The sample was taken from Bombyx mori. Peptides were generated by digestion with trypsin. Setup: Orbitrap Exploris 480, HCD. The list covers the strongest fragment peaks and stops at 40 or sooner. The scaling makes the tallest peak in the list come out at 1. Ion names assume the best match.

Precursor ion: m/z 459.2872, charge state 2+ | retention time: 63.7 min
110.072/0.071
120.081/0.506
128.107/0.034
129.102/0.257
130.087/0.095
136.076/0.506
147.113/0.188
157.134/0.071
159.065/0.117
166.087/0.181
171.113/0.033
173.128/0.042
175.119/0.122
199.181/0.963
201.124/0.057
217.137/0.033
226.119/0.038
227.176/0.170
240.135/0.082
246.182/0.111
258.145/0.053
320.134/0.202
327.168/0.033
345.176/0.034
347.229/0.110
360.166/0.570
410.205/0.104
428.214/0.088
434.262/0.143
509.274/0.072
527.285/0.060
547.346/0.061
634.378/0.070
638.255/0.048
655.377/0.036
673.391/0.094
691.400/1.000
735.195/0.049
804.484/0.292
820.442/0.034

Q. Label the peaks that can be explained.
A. 691.400: y7, 199.181: a2, 804.484: y8, 129.102: y1-H2O, 147.113: y1, 227.176: b2, 434.262: y4, 246.182: y2, 347.229: y3, 130.087: y1-NH3, 673.391: y7-H2O, 240.135: LGS-H2O internal, 634.378: y6, 547.346: y5, 201.124: SL internal, 258.145: LGS internal, 173.128: SL-CO internal, 345.176: GSLS internal, 171.113: LG internal

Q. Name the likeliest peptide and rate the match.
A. LLGSLSTVK - 99%